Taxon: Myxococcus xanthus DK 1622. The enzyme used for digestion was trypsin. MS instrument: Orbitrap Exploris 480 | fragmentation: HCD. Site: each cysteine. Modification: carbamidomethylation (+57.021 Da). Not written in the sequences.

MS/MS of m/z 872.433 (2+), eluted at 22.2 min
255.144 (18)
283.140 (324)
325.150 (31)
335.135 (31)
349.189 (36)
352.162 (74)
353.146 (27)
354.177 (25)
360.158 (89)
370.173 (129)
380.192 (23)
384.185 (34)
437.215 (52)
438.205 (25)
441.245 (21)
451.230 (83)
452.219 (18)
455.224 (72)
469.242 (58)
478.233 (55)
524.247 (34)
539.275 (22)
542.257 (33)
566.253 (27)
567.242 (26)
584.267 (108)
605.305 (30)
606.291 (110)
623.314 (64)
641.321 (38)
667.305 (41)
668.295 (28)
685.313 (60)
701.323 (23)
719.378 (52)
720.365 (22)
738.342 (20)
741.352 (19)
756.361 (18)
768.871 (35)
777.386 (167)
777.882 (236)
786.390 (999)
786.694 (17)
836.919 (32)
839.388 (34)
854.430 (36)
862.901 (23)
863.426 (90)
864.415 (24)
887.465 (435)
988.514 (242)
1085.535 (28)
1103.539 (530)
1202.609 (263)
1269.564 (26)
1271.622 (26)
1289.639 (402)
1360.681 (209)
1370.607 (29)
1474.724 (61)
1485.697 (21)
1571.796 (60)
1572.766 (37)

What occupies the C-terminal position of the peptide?
The residue is lysine (K).

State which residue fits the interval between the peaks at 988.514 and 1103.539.
Taking the difference yields 115.025, in agreement with aspartate (D), residue mass 115.027.

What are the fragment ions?
349.189 -> y3 +MAK | 478.233 -> y4 +E | 606.291 -> y5 +Q | 719.378 -> y6 +L | 887.465 -> y8 +PA | 988.514 -> y9 +T | 1103.539 -> y10 +D | 1202.609 -> y11 +V | 1289.639 -> y12 +S | 1360.681 -> y13 +A | 1474.724 -> y14 +N | 786.390 -> y15^2+ +P | 836.919 -> y16^2+ +T | 384.185 -> b4 | 455.224 -> b5 +A | 542.257 -> b6 +S | 641.321 -> b7 +V | 756.361 -> b8 +D | 1085.535 -> y10-18 | 1271.622 -> y12-18 | 777.386 -> y15-18^2+ | 777.882 -> y15-17^2+ | 437.215 -> b5-18 | 438.205 -> b5-17 | 524.247 -> b6-18 | 623.314 -> b7-18 | 738.342 -> b8-18 | 839.388 -> b9-18 | 863.426 -> precursor-18^2+ | 283.140 -> PNA internal | 370.173 -> PNAS internal | 469.242 -> PNASV internal | 584.267 -> PNASVD internal

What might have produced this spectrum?
ATPNASVDTPALQEMAK
Confidence in the match: 99%

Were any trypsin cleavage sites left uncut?
It has none.

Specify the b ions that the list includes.
b4, b5, b6, b7 and b8.